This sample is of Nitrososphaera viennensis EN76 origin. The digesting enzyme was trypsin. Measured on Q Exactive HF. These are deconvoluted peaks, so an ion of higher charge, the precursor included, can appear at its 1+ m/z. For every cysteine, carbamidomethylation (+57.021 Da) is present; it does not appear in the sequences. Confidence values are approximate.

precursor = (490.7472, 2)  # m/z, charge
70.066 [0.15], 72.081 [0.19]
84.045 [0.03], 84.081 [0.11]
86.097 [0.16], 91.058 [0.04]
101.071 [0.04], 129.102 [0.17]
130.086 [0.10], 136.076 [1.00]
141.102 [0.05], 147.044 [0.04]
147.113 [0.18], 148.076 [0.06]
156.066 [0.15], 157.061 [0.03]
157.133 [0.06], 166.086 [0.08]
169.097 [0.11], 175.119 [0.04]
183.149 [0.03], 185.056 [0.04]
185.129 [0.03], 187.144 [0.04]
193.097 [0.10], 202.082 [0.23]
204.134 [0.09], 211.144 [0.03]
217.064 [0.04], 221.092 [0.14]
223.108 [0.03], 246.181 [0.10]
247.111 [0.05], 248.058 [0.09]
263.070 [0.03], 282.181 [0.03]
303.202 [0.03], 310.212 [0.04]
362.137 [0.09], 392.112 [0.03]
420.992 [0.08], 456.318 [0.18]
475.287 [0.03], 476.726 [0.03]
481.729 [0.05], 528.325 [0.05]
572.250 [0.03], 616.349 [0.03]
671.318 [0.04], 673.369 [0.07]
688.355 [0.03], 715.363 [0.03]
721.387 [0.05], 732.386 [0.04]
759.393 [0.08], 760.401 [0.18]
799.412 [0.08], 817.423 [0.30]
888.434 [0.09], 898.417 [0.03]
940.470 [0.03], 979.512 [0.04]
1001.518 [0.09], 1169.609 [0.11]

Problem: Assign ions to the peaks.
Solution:
- y1+ +K, 147.11
- y2+ +V, 246.18
- y4+ +PI, 456.32
- y5+ +C, 616.35
- y6+ +G, 673.37
- y7+ +S, 760.40
- y8+ +G, 817.42
- b2+ +YG, 221.09
- y1-H2O+, 129.10
- y1-NH3+, 130.09
- y8-H2O+, 799.41
- a2+, 193.10
- PI-CO internal, 183.15
- GSG internal, 202.08
- PI internal, 211.14
- PIV internal, 310.21
- imm P, 70.07
- imm V, 72.08
- imm K-NH3, 84.08
- imm L/I, 86.10
- imm Y, 136.08

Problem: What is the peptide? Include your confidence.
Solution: YGSGCPIVK, 0.99